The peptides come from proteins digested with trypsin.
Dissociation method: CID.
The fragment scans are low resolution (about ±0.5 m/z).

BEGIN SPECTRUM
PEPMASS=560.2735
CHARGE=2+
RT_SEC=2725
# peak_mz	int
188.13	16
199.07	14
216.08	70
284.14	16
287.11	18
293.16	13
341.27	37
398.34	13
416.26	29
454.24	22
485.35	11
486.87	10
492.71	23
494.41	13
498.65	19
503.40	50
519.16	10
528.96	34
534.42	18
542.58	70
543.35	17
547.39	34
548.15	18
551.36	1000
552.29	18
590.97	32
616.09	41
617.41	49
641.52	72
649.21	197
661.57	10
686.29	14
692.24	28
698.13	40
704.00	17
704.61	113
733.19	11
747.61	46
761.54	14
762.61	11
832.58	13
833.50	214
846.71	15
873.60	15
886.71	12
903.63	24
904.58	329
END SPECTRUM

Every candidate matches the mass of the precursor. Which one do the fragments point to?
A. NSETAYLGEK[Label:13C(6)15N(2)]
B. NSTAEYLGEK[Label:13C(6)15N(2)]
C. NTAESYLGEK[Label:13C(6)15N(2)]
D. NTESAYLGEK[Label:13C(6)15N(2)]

Choice C, NTAESYLGEK[Label:13C(6)15N(2)].

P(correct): 99%
Peak annotations: y3 (341.27), y4 (454.24), y5 (617.41), y6 (704.61), y7 (833.50), y8 (904.58), b2 (216.08), b4 (416.26), b6-NH3 (649.21), parent-H2O^2 (551.36)